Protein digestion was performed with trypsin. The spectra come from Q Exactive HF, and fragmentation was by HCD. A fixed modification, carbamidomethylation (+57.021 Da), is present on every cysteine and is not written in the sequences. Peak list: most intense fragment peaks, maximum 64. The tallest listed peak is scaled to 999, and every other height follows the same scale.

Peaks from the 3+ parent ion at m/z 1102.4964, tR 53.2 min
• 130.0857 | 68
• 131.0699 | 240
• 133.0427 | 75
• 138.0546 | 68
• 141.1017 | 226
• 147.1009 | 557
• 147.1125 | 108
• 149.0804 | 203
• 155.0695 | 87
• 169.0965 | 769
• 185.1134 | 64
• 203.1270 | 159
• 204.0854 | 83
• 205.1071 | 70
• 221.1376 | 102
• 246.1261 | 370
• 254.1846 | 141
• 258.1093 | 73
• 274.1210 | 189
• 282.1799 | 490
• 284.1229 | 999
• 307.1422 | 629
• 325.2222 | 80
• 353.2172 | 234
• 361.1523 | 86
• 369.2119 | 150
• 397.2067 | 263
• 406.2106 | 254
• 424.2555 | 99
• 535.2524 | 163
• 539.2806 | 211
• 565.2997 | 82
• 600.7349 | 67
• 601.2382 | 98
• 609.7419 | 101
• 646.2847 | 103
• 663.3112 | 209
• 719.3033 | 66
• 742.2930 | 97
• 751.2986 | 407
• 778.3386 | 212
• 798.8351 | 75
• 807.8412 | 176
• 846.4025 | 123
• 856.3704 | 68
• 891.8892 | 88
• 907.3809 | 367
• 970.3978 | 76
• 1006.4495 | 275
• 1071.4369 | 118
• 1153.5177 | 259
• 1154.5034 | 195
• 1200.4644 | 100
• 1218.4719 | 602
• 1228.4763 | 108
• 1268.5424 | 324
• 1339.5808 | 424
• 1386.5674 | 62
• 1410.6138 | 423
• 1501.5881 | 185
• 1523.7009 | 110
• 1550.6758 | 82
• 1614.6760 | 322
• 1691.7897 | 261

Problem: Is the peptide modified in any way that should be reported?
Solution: Yes, the following: oxidation on M10.

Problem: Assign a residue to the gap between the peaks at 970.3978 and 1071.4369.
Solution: gap=101.0391; residue=threonine (T); residue mass=101.0477

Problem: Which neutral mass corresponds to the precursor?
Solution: 3304.467 Da, found by subtracting 1.00728 from the m/z and multiplying the difference by 3.

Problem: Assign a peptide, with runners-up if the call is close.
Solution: CLSEVEHDTM[Oxidation]PADLPAIAADFVEDQEVCK
Est. probability: 99%

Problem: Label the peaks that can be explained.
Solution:
ion	m/z
int PAD	284.1229
int PA	169.0965
y2+	307.1422
b10+	1218.4719
int LPA	282.1799
y11+	1339.5808
y12+	1410.6138
b13++	751.2986
a2+	246.1261
y7+	907.3809
y10+	1268.5424
b14+	1614.6760
y8+	1006.4495
int PADL	397.2067
y15+	1691.7897
y9+	1153.5177
y3+	406.2106
int PAIA	353.2172
int PA-CO	141.1017
y6+	778.3386
int PAIAAD	539.2806
y5+	663.3112
b2+	274.1210
b13+	1501.5881
b14++	807.8412
y4+	535.2524
y15++	846.4025
b9+	1071.4369
y13+	1523.7009
y1+	147.1125
y5-NH3+	646.2847
b10++	609.7419
b10-H2O+	1200.4644
int PAIAA	424.2555
b10-H2O++ M+1	601.2382
b13-H2O++	742.2930
b16++	891.8892
b3+	361.1523
b14-CH4SO+	1550.6758
int PADLPA	565.2997
b8+	970.3978
b14-H2O++	798.8351
a1+	133.0427
int QE	258.1093
y1-NH3+	130.0857
b15++	856.3704
b10-H2O++	600.7349
b12+	1386.5674

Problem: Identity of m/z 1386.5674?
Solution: The ion at m/z 1386.5674 is b12+, corresponding to the first 12 residues (CLSEVEHDTMPA), charge 1+.